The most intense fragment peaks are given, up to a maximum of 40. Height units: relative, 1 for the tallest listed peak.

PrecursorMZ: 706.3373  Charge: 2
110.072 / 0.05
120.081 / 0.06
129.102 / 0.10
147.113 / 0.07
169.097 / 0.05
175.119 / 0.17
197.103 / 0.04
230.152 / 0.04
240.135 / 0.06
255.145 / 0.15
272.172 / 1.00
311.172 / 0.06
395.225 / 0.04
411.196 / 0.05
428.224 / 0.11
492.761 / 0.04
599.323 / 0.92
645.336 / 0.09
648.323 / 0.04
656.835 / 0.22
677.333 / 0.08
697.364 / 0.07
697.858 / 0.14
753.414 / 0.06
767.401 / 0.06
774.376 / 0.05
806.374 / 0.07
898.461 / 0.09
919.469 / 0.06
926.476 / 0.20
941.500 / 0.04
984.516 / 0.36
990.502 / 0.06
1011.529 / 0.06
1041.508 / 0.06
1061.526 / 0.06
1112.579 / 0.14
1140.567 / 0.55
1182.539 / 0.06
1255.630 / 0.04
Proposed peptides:
1) TKEEVDEWFTK, 90%
Modified residues: none
Precursor mass error: -4.7 ppm
Matched intensity: 7%
From protein: mRNA turnover protein 4 homolog (MRTO4, A4FV84)
Protein's organism: Bos taurus
Interpreted peaks: 120.081 = immonium F; 129.102 = y1-H2O; 147.113 = y1; 230.152 = b2; 395.225 = y3; 1182.539 = y9

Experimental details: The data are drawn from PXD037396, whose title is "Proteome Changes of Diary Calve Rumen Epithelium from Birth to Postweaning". The sample was prepared from Bos taurus. The sample: strain: Holstein; material: rumen epithelium. Digest: trypsin. Fragmentation: HCD; instrument: Q Exactive HF.